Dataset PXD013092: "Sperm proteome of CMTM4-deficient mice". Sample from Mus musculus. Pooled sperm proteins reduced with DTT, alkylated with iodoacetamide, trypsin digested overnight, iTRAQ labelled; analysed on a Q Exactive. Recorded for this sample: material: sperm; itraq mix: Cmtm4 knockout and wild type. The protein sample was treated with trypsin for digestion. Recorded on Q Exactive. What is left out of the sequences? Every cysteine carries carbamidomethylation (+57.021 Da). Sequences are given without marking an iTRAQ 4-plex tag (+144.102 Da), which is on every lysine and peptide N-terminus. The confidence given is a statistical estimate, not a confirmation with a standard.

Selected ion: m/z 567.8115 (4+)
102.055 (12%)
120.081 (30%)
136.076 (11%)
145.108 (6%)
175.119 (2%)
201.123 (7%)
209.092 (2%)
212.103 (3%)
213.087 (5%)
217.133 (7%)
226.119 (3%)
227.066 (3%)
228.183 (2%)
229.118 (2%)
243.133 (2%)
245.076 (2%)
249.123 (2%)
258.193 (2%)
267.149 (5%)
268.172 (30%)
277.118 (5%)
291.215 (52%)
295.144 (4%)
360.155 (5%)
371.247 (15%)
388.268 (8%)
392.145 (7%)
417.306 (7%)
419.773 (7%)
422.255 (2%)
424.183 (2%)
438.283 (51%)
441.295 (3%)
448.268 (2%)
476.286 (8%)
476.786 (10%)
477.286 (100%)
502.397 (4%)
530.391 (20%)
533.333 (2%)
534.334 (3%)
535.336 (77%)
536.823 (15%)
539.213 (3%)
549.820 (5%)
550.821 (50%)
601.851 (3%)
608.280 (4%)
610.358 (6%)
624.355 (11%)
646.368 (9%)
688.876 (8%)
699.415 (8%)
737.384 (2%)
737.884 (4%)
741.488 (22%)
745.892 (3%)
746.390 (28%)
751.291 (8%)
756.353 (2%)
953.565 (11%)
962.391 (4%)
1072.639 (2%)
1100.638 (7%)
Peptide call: KIPNPDFFEDLEPFK
Estimated probability: 99%
PTMs: only the fixed ones
Formula: C100[13C]9H162N21[15N]3O28
Calculated monoisotopic mass: 2267.2203 Da
Error: -1.5 ppm
Share of listed intensity explained: 84%
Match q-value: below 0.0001
Protein: Calnexin (Canx, P35564)
Protein positions: 402-416
Taxon: Mus musculus
What each peak is:
- y1, 291.215
- y2, 438.283
- y3, 535.336
- y3++, 268.172
- b1, 417.306
- b2, 530.391
- b4, 741.488
- b4++, 371.247
- b5++, 419.773
- b6, 953.565
- b6++, 477.286
- b7, 1100.638
- b7++, 550.821
- b8++, 624.355
- b9++, 688.876
- b10++, 746.390
- y4-H2O, 646.368
- b10-H2O++, 737.384
- b10-NH3++, 737.884
- a2, 502.397
- a7, 1072.639
- internal-DL-CO, 201.123
- internal-PN, 212.103
- internal-PD, 213.087
- internal-ED-H2O, 227.066
- internal-DL, 229.118
- internal-LE, 243.133
- internal-ED, 245.076
- internal-FE-CO, 249.123
- internal-FF-CO, 267.149
- internal-FE, 277.118
- internal-FF, 295.144
- internal-PDF, 360.155
- internal-FED, 392.145
- internal-PNPD, 424.183
- internal-DFFE, 539.213
- internal-PDFFED, 751.291
- imm(E), 102.055
- imm(F), 120.081
- whole tag, 145.108